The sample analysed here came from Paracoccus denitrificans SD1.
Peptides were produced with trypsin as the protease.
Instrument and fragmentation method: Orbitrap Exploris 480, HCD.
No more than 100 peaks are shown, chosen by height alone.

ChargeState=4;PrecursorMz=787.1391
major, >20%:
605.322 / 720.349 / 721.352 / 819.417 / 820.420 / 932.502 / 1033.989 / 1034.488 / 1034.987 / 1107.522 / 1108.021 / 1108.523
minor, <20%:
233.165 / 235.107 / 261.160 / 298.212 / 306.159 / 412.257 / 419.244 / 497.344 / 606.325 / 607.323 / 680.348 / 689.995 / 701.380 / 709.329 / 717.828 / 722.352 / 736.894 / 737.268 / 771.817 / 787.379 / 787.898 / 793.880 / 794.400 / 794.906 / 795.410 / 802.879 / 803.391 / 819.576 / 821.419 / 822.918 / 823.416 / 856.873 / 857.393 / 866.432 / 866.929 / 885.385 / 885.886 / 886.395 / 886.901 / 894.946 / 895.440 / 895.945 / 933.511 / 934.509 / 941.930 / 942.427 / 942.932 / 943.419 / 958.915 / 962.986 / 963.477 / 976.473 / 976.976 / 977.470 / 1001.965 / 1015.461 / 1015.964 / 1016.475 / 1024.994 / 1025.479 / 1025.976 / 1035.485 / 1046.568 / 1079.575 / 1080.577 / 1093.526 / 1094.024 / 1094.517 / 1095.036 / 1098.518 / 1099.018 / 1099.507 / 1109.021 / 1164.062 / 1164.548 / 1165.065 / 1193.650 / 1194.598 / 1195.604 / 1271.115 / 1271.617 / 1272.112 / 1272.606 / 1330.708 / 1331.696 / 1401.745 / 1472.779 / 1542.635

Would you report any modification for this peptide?
The answer is no.

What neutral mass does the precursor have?
3144.527 Da, where the mass equals 4 times (m/z − 1.00728).

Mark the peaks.
y2 at 306.159, y3 at 419.244, y4 at 605.322, y5 at 720.349, y6 at 819.417, y7 at 932.502, y8 at 1079.575, y9 at 1194.598, b3 at 298.212, b5 at 412.257, b12 at 1046.568, b13 at 1193.650, b14 at 1330.708, b15 at 1401.745, b15²⁺ at 701.380, b16 at 1472.779, b16²⁺ at 736.894, b17²⁺ at 794.400, b18²⁺ at 822.918, b19²⁺ at 866.432, b20²⁺ at 894.946, b21²⁺ at 976.473, b22²⁺ at 1033.989, b23²⁺ at 1107.522, b24²⁺ at 1164.062, b26²⁺ at 1271.115, b22-H2O²⁺ at 1024.994, b22-NH3²⁺ at 1025.479, b23-H2O²⁺ at 1098.518, b23-NH3²⁺ at 1099.018, internal-FI-CO at 233.165, internal-FI at 261.160, y4 iso1 at 606.325, y4 iso2 at 607.323, y5 iso1 at 721.352, y5 iso2 at 722.352, b17²⁺ iso1 at 794.906, b17²⁺ iso2 at 795.410, y6 iso1 at 820.420, y6 iso2 at 821.419, b18²⁺ iso1 at 823.416, b19²⁺ iso1 at 866.929, b20²⁺ iso1 at 895.440, b20²⁺ iso2 at 895.945, y7 iso1 at 933.511, y7 iso2 at 934.509, b21²⁺ iso1 at 976.976, b21²⁺ iso2 at 977.470, b22-NH3²⁺ iso1 at 1025.976, b22²⁺ iso1 at 1034.488, b22²⁺ iso2 at 1034.987, b22²⁺ iso3 at 1035.485, y8 iso1 at 1080.577, b23²⁺ iso1 at 1108.021, b23²⁺ iso2 at 1108.523, b23²⁺ iso3 at 1109.021, y9 iso1 at 1195.604, b26²⁺ iso1 at 1271.617, b26²⁺ iso2 at 1272.112, b26²⁺ iso3 at 1272.606

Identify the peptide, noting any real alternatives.
ALIGGLGANHAAFHAADGSGYDFIVDWLMR
Estimated confidence: secure, 99%

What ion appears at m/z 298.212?
It is b3 at m/z 298.212: the first 3 residues (ALI), charge 1+.